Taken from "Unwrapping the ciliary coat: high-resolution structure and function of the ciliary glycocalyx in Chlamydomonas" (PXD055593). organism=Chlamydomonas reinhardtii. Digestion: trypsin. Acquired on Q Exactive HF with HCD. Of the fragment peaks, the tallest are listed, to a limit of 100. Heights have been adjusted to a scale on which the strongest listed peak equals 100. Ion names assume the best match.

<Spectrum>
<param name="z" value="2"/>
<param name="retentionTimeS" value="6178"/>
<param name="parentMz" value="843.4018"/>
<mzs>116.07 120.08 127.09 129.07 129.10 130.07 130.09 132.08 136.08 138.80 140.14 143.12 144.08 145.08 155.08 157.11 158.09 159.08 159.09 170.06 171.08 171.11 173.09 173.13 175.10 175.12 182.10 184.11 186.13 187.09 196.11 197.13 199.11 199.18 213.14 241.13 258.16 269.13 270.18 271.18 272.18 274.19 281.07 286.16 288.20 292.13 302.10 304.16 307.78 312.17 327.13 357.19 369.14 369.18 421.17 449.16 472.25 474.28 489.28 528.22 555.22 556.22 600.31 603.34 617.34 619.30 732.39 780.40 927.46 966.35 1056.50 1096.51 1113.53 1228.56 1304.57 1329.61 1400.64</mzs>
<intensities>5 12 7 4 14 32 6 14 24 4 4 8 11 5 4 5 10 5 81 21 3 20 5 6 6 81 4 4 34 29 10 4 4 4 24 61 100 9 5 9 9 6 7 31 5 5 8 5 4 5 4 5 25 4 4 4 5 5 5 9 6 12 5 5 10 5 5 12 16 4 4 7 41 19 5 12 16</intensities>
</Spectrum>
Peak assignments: {"y1 +R": 175.12, "y2 +V": 274.19, "y4 +NT": 489.28, "y5 +Q": 617.34, "y6 +Y": 780.40, "y7 +F": 927.46, "y8 +E": 1056.50, "y9 +G": 1113.53, "y10 +N[Deamidated]": 1228.56, "y11 +T": 1329.61, "y12 +A": 1400.64, "b2 +WV": 286.16, "b3 +A": 357.19, "y1-18": 157.11, "y1-17": 158.09, "y4-17": 472.25, "y5-17": 600.31, "y9-17": 1096.51, "a2": 258.16, "internal VA-28": 143.12, "internal AT-18": 155.08, "internal VA": 171.11, "internal AT": 173.09, "internal YQ": 292.13, "internal N[Deamidated]GE": 302.10, "Imm-F": 120.08, "Imm-Y": 136.08, "Imm-W": 159.09}
Call: WVATN[Deamidated]GEFYQNTVR (near certain, 99%)
Elemental formula: C76H108N20O24
Monoisotopic mass: 1684.7845 Da
Precursor error: +2.7 ppm
Matched intensity: 54%
Backbone bonds with an ion: 11 of 13
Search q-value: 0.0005
From protein: PAS domain-containing protein (CHLRE_08g362100v5, A0A2K3DGM5)
Organism: Chlamydomonas reinhardtii
Neutral mass: 1684.789 Da
Order not shown by the fragments: W1-V2, N11-T12